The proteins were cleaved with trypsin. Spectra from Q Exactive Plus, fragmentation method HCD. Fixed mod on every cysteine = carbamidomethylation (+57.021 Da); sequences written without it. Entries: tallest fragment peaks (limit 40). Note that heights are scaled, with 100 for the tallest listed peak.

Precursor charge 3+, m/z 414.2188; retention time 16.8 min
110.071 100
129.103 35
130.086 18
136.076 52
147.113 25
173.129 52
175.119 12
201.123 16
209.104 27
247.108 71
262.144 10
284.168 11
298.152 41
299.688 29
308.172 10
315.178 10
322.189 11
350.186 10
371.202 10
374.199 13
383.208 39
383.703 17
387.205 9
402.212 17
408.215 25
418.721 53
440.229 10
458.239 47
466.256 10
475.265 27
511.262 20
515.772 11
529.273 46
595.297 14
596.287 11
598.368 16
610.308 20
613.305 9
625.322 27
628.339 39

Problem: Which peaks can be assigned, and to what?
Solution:
110.071	immonium H
129.103	y1-H2O
130.086	y1-NH3
136.076	immonium Y
147.113	y1
209.104	int. AH
284.168	y2
298.152	b5-H2O++
308.172	int. AHV
322.189	int. LAH
371.202	y3
374.199	y7-H2O++
383.208	y7++
383.703	b7-NH3++
387.205	b3-H2O
408.215	precursor-H2O+++
418.721	y8++
440.229	y4-H2O
458.239	y4
466.256	y9-H2O++
475.265	y9++
511.262	y5-H2O
529.273	y5
595.297	b5-H2O
596.287	b5-NH3
613.305	b5
628.339	y6

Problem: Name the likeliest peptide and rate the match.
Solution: QYLAHVASSHK (99%)

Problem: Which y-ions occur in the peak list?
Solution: y1, y2, y3, y4, y5, y6, y7, y8 and y9.

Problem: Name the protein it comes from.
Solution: Myosin-10 (MYH10, P35580), residues 193 to 203.